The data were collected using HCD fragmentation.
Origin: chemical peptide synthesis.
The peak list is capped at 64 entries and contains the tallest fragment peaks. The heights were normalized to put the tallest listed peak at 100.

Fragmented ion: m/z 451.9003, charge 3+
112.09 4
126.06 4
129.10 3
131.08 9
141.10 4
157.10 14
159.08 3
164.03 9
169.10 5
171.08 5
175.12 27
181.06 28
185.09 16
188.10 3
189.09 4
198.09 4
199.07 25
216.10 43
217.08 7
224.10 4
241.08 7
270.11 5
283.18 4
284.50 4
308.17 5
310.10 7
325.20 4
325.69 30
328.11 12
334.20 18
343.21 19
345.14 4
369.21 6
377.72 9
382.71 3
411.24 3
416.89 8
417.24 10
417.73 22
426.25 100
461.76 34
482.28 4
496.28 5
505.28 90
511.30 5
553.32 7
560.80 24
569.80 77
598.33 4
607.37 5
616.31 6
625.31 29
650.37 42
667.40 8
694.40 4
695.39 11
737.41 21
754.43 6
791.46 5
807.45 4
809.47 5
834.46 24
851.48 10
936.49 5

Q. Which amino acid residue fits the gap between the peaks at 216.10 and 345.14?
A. With a residue mass of 129.04, glutamate (E) matches the gap of 129.04.

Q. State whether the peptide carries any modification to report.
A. No, none.

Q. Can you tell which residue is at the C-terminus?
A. Arginine, i.e. R.

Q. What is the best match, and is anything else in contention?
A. {"SQESAPSPARPAR": 0.99}

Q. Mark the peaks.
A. 175.12 = y1, 343.21 = y3, 667.40 = y6, 334.20 = y6²⁺, 754.43 = y7, 377.72 = y7²⁺, 851.48 = y8, 426.25 = y8²⁺, 461.76 = y9²⁺, 505.28 = y10²⁺, 569.80 = y11²⁺, 216.10 = b2, 345.14 = b3, 325.20 = y3-H2O, 482.28 = y4-NH3, 553.32 = y5-NH3, 650.37 = y6-NH3, 325.69 = y6-NH3²⁺, 737.41 = y7-NH3, 369.21 = y7-NH3²⁺, 834.46 = y8-NH3, 417.24 = y8-H2O²⁺, 417.73 = y8-NH3²⁺, 496.28 = y10-H2O²⁺, 560.80 = y11-H2O²⁺, 625.31 = y12-NH3²⁺, 198.09 = b2-H2O, 199.07 = b2-NH3, 328.11 = b3-NH3, 188.10 = a2, 131.08 = internal-SA-CO, 141.10 = internal-AP-CO, 157.10 = internal-PS-CO, 159.08 = internal-SA, 169.10 = internal-AP, 185.09 = internal-PS, 189.09 = internal-ES-CO, 217.08 = internal-ES, 112.09 = imm(R-NH3)

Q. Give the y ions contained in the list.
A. y1, y3, y6, y7, y8, y9, y10 and y11.

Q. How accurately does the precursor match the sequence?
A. A theoretical m/z of 451.9005 puts the error at -0.4 ppm.

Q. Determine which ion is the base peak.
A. The m/z 426.25 peak is y8²⁺, meaning the last 8 residues (PSPARPAR), charge 2+.

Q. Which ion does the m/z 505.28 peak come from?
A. m/z 505.28 = y10²⁺; the last 10 residues (SAPSPARPAR), charge 2+.